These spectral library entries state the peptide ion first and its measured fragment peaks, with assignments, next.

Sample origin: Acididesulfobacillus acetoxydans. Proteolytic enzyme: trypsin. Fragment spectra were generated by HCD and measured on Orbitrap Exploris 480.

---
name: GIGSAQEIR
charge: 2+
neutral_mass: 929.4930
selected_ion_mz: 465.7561
mz: [101.072, 102.056, 104.054, 110.072, 115.087, 120.081, 129.103, 136.077, 143.104, 143.119, 145.061, 157.098, 158.094, 166.063, 171.114, 175.120, 185.092, 185.166, 187.145, 198.089, 209.140, 213.162, 215.140, 226.121, 228.135, 231.628, 235.121, 237.135, 280.157, 288.205, 289.140, 304.142, 306.161, 308.678, 322.153, 333.165, 350.218, 351.178, 371.699, 415.451, 415.764, 417.190, 417.249, 419.710, 419.957, 420.207, 435.205, 437.208, 439.713, 439.962, 443.973, 444.222, 448.236, 456.750, 507.913, 516.327, 533.247, 541.759, 545.308, 548.262, 553.599, 553.935, 559.274, 559.606, 559.941, 576.283, 582.268, 587.391, 588.396, 590.755, 591.625, 591.955, 599.272, 602.295, 603.297, 604.284, 616.346, 663.322, 685.838, 693.308, 699.419, 702.368, 703.383, 704.375, 711.830, 715.414, 716.427, 717.437, 720.341, 742.388, 743.379, 760.217, 760.399, 760.577, 761.866, 769.876, 777.355, 830.520, 839.387, 892.391]
I: [2.5, 3.3, 2.8, 21.6, 2.6, 9.2, 12.8, 3.4, 2.3, 76.3, 2.7, 8.5, 3.6, 4.6, 16.6, 15.1, 6.1, 10.1, 11.1, 2.1, 11.4, 4.2, 4.1, 3.9, 6.1, 2.3, 12.1, 9.1, 1.9, 7.5, 3.4, 5.3, 19.8, 1.8, 3.8, 2.2, 1.9, 1.8, 2.4, 2.5, 2.5, 2.4, 4.7, 2.0, 2.2, 2.5, 6.9, 2.0, 3.0, 2.6, 4.3, 2.2, 3.5, 7.4, 2.1, 1.9, 4.2, 42.5, 11.8, 1.8, 6.8, 4.7, 11.5, 9.8, 5.0, 1.9, 4.8, 2.5, 4.1, 6.0, 3.2, 1.9, 27.2, 2.6, 4.1, 3.2, 13.9, 4.0, 1.9, 2.3, 1.8, 3.4, 13.2, 4.1, 4.8, 9.0, 7.3, 14.1, 13.6, 8.2, 3.6, 2.1, 100.0, 2.1, 2.1, 15.1, 3.5, 3.4, 3.2, 2.5]
ion: ["immonium Q", "immonium E", null, null, null, null, null, null, null, "a2", null, null, "y1-17", null, "b2", "y1", null, null, null, null, null, null, null, null, "b3", null, null, null, null, "y2", null, null, null, "y5^2", null, null, null, null, "y7-18^2", null, null, null, "y3", null, null, null, null, null, null, null, null, null, null, "precursor-18^2", null, null, null, null, "y4", null, null, null, null, null, null, null, null, null, null, null, null, null, null, null, null, null, "y5", null, null, null, null, null, "y6", null, null, null, null, null, null, "y7-18", "y7-17", null, "y7", null, null, null, null, null, null, null]
Posterior probability: 0.99

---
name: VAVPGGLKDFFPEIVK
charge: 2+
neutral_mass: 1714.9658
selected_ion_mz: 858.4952
mz: [110.072, 120.082, 129.103, 130.087, 136.077, 143.119, 147.114, 171.114, 175.120, 183.151, 185.130, 212.105, 225.162, 227.106, 246.183, 270.183, 286.980, 297.195, 325.192, 340.190, 359.211, 359.269, 439.258, 453.287, 495.757, 544.777, 550.299, 568.312, 585.365, 587.322, 587.826, 601.316, 618.343, 646.874, 650.854, 675.382, 679.372, 714.902, 715.398, 717.373, 723.735, 723.907, 724.570, 724.923, 732.435, 773.442, 776.432, 808.956, 809.468, 837.502, 847.442, 862.448, 863.462, 879.504, 938.875, 961.524, 981.500, 984.559, 994.526, 1015.516, 1067.068, 1071.531, 1088.547, 1089.565, 1122.627, 1131.639, 1174.642, 1201.629, 1292.724, 1300.706, 1301.726, 1349.761, 1350.744, 1357.727, 1446.811]
I: [2.1, 1.7, 6.9, 2.9, 1.4, 4.0, 7.9, 22.3, 1.3, 1.6, 1.3, 1.9, 4.8, 2.0, 9.0, 5.3, 1.0, 3.7, 2.5, 2.1, 2.0, 3.9, 1.4, 3.3, 1.0, 5.2, 1.6, 2.2, 9.9, 1.4, 1.8, 4.8, 1.0, 1.7, 2.7, 2.9, 1.2, 1.6, 3.7, 1.2, 1.9, 100.0, 1.9, 1.5, 3.1, 11.6, 1.4, 2.3, 1.7, 1.4, 2.8, 12.2, 3.3, 4.0, 1.2, 2.8, 1.4, 1.4, 6.0, 1.3, 1.6, 1.3, 6.6, 3.2, 5.0, 3.1, 1.6, 8.3, 2.3, 4.7, 2.8, 4.3, 2.0, 2.1, 25.9]
ion: [null, "immonium F", "y1-18", "y1-17", null, "a2", "y1", "b2", null, null, null, "int. PGG", null, "int. PE", "y2", "b3", null, null, "int. AVPG", "int. PEI", null, "y3", "int. PEIV", "int. PGGLK", null, null, null, "int. PGGLKD", "y5", null, null, null, null, "y11^2", null, "y12^2", "b13^2", "y13-18^2", null, null, null, "y13^2", null, null, "y6", "y14^2", "b15-18^2", "y15^2", null, null, null, null, null, "y7", null, null, null, "b10", "y8", null, null, null, null, null, "y9", "b11", null, null, "y11", null, null, "y12", null, "b13", "y13"]
Posterior probability: 0.99

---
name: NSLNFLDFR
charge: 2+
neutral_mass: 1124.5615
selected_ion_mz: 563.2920
mz: [110.072, 115.051, 120.081, 122.089, 124.460, 129.067, 129.103, 136.077, 139.051, 143.119, 147.114, 157.062, 173.129, 174.088, 175.120, 183.114, 184.072, 199.110, 200.141, 201.125, 202.084, 220.248, 227.105, 228.136, 234.125, 239.705, 262.122, 269.164, 270.147, 279.147, 297.157, 298.141, 315.169, 322.189, 375.204, 412.188, 429.209, 437.217, 511.311, 532.277, 550.301, 559.259, 567.306, 576.280, 602.590, 603.743, 657.422, 665.804, 697.372, 770.512, 794.391, 811.414, 822.384, 872.480, 898.575, 907.470, 924.497, 1004.503, 1011.532, 1012.521, 1021.516]
I: [4.7, 3.8, 12.2, 2.2, 2.3, 4.5, 10.4, 5.3, 2.6, 2.4, 3.8, 11.9, 12.2, 24.6, 10.6, 3.1, 7.7, 6.3, 3.7, 5.2, 28.8, 2.3, 8.3, 5.2, 4.5, 2.9, 3.4, 2.8, 7.2, 4.6, 16.2, 4.0, 22.0, 75.7, 3.7, 4.1, 3.5, 22.0, 2.5, 3.3, 21.5, 3.0, 2.8, 2.5, 2.5, 3.0, 6.5, 2.4, 39.4, 4.3, 18.8, 100.0, 5.9, 3.1, 7.0, 4.9, 37.1, 3.2, 5.5, 4.0, 21.9]
ion: [null, null, "immonium F", null, null, null, null, null, null, null, null, null, "int. SL-28", "a2", "y1", "int. SL-18", "b2-18", null, "int. LN-28", "int. SL", "b2", null, null, "int. LN", "int. NF-28", null, "int. NF", null, null, null, "b3-18", "b3-17", "b3", "y2", "int. LNF", "b4-17", "b4", "y3", null, null, "y4", "b5-17", null, "b5", null, null, null, null, "y5", null, "y6-17", "y6", null, null, null, "y7-17", "y7", null, "y8", null, null]
Posterior probability: 0.99